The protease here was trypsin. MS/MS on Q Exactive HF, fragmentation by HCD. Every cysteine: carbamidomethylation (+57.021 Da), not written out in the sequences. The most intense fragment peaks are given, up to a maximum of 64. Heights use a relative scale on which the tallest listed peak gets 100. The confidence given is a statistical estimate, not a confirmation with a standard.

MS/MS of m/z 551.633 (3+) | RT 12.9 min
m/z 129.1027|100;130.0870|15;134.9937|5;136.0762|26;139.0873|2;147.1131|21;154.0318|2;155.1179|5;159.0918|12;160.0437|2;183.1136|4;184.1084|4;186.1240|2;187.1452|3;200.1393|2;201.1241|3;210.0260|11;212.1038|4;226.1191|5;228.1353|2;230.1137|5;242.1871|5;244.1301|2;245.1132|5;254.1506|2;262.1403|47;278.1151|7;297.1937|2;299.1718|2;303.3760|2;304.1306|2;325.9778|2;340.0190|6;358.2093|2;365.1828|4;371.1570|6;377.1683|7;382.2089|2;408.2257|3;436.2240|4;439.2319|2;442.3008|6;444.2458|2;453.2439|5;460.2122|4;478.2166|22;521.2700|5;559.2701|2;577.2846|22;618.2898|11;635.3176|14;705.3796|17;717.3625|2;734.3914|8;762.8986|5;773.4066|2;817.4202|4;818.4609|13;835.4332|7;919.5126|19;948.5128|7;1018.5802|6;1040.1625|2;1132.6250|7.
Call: KAGTYNVTLKVTDDK
Probability correct: 0.99
Competing matches: none in contention
Mods: none
Chemical formula: C72H121N19O25
Calculated mass: 1651.8781 Da
Explained intensity: 80%
Cleavages seen: 13 of 14
Neutral mass: 1651.877 Da
Assignments: y1 at 147.1131 | y2 at 262.1403 | y3 at 377.1683 | y4 at 478.2166 | y5 at 577.2846 | y6 at 705.3796 | y7 at 818.4609 | y8 at 919.5126 | y9 at 1018.5802 | y10 at 1132.6250 | y14(2+) at 762.8986 | b2 at 200.1393 | b4 at 358.2093 | b5 at 521.2700 | b6 at 635.3176 | b7 at 734.3914 | b8 at 835.4332 | b9 at 948.5128 | y1-H2O at 129.1027 | y1-NH3 at 130.0870 | y2-H2O at 244.1301 | y2-NH3 at 245.1132 | y5-H2O at 559.2701 | b2-NH3 at 183.1136 | b6-NH3 at 618.2898 | b7-NH3 at 717.3625 | b8-H2O at 817.4202 | int. VT at 201.1241 | int. AGT-H2O at 212.1038 | int. AGT at 230.1137 | int. LK at 242.1871 | int. YN at 278.1151 | int. VTLK at 442.3008 | int. KVTD at 444.2458 | imm Y at 136.0762